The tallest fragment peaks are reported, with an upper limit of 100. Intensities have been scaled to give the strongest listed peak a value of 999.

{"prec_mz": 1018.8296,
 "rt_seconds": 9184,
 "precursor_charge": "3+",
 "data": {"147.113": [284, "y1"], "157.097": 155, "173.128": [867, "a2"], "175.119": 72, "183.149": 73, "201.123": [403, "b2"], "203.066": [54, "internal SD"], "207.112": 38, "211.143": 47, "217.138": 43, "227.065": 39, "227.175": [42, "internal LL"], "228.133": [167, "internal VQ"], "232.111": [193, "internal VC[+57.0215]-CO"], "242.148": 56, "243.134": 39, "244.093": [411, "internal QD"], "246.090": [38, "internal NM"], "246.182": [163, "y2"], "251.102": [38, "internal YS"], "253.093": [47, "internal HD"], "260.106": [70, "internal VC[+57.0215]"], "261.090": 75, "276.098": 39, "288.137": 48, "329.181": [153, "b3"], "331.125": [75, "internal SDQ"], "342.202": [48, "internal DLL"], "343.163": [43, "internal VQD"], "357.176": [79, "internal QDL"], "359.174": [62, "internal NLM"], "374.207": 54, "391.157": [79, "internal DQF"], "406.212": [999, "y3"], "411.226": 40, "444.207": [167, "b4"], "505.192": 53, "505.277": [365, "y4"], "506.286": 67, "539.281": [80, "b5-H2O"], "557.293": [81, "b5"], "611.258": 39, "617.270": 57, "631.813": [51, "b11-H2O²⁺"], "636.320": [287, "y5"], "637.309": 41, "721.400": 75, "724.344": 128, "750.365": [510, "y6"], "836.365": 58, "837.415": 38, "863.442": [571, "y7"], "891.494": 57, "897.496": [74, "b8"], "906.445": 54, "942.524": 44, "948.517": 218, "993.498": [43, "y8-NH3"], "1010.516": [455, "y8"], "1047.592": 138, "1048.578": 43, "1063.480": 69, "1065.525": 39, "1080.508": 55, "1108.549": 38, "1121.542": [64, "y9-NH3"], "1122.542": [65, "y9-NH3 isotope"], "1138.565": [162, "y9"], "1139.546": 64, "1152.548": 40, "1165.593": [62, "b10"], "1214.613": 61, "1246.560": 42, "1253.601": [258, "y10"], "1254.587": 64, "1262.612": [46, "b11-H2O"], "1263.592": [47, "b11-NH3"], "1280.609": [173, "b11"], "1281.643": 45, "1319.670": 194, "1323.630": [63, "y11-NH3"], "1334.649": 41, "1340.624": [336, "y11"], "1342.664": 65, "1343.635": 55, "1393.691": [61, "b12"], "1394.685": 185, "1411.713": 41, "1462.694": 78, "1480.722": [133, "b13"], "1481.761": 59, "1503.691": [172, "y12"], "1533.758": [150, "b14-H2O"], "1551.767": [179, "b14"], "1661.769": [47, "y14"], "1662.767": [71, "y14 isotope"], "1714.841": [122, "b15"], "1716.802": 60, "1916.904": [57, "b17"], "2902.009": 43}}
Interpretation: TVQDLLNLMHDLSAYSDQFLNMVC[+57.0215]VK 0.99
Formula: C133H212N34O42S3 | Calculated monoisotopic mass: 3053.4661 Da | Share of listed intensity explained: 74% | Backbone bonds with an ion: 21 of 25 | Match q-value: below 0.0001 | Source protein: Exocyst complex component 4 (EXOC4, Q96A65) | Species: Homo sapiens | Measured neutral mass: 3053.467 Da | Order not fixed by the main ion series: T1-V2, L6-L8, M9-H10

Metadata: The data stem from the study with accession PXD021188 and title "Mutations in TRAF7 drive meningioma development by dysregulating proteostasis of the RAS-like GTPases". Sample: Homo sapiens. Proteins were subjected to digestion with trypsin. The experiment used Q Exactive HF as its mass spectrometer.